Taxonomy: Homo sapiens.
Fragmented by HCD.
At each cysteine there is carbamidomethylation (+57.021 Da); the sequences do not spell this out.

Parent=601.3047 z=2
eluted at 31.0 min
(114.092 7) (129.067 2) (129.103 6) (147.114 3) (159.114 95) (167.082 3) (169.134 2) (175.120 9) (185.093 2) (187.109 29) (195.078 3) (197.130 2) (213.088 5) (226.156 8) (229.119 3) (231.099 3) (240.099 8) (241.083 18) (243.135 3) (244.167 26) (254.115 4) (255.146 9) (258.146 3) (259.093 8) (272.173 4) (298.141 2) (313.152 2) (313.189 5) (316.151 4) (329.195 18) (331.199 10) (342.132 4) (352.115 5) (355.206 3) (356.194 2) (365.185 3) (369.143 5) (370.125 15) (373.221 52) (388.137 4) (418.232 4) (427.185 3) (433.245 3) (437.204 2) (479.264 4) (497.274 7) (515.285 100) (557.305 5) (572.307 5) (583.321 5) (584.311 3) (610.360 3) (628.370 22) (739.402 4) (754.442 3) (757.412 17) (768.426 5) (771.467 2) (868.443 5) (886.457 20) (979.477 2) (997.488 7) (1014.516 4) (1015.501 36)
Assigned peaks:
| m/z | ion |
|---|---|
| 515.285 | y5 |
| 159.114 | a2 |
| 1015.501 | y9 |
| 187.109 | b2 |
| 244.167 | y2 |
| 628.370 | y6 |
| 886.457 | y8 |
| 241.083 | int EQ(+0.98)-18 |
| 757.412 | y7 |
| 370.125 | int EQ(+0.98)E-18 |
| 331.199 | y3 |
| 259.093 | int EQ(+0.98) |
| 226.156 | y2-18 |
| 997.488 | y9-18 |
| 497.274 | y5-18 |
| 129.103 | y1-18 |
| 868.443 | y8-18 |
| 313.189 | y3-18 |
| 316.151 | b3 |
| 388.137 | int EQ(+0.98)E |
| 739.402 | y7-18 |
| 418.232 | y4 |
| 147.114 | y1 |
| 231.099 | int EQ(+0.98)-28 |
| 258.146 | y5^2 |
| 229.119 | int VE |
| 243.135 | int EL |
| 167.082 | int PS-18 |
| 427.185 | b4-18 |
| 610.360 | y6-18 |
| 185.093 | int PS |
| 298.141 | b3-18 |
Best hit: SVEQ(+0.98)ELPSSPK
Probability correct: 0.99
Molecular formula: C51H84N12O21
Cleavages seen: 9 of 10
Source protein: Centrosomal protein of 76 kDa (CEP76, Q8TAP6)
Neutral mass: 1200.595 Da
Stretches of unproven order: S1-V2